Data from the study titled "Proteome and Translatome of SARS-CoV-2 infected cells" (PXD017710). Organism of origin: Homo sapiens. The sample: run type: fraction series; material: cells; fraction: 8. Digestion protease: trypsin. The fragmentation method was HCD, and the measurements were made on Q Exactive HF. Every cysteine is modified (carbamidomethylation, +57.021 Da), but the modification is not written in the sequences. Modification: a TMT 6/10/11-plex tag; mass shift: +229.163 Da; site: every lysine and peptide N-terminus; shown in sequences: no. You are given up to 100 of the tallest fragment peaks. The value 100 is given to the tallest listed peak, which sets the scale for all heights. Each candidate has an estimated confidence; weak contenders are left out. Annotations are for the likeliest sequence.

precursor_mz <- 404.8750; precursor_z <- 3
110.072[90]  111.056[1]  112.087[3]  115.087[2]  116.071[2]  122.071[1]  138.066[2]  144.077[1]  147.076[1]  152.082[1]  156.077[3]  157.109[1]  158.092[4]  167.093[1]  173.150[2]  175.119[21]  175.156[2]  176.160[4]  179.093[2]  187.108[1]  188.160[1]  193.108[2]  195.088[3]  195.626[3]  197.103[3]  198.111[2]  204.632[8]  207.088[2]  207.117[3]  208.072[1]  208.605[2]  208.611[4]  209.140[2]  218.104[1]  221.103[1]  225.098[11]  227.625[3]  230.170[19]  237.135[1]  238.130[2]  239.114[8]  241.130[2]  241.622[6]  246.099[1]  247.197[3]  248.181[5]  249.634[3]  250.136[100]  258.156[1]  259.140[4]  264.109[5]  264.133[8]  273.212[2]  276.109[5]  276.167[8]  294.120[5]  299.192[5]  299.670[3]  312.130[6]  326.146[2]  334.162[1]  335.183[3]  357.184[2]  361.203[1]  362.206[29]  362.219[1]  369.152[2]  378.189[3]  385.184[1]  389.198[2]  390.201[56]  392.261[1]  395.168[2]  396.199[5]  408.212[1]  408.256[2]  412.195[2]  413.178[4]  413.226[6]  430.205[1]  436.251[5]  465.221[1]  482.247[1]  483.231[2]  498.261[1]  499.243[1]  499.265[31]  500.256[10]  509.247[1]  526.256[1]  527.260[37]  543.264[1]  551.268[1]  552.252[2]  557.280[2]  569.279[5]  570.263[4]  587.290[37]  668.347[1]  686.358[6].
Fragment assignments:
y1: 175.119
y2: 276.167
y3: 413.226
y3^2: 207.117
y4: 500.256
y5: 587.290
y6: 686.358
b1: 390.201
b2: 527.260
b2^2: 264.133
b4^2: 357.184
y1-H2O: 157.109
y1-NH3: 158.092
y2-H2O: 258.156
y2-NH3: 259.140
y3-NH3: 396.199
y3-H2O^2: 198.111
y4-H2O: 482.247
y4-NH3: 483.231
y5-H2O: 569.279
y5-NH3: 570.263
y6-H2O: 668.347
b2-H2O: 509.247
a1: 362.206
a2: 499.265
int VS: 187.108
int SH-CO: 197.103
int SH-H2O: 207.088
int HV-CO: 209.140
int HT-H2O: 221.103
int SH: 225.098
int HV: 237.135
int HT: 239.114
int SSH-H2O: 294.120
int SSH: 312.130
int SHT: 326.146
int SSHT: 413.178
immonium H: 110.072
immonium R-NH3: 112.087
tag ion: 230.170
Shortlist:
1. CHVSSHTR 99%
Mods: only the fixed ones | Chemical formula: C46[13C]4H82N17[15N]O15S | Mass error: -0.0 ppm | Matched intensity: 65% | Cleavages seen: 7 of 7 | Protein's organism: Homo sapiens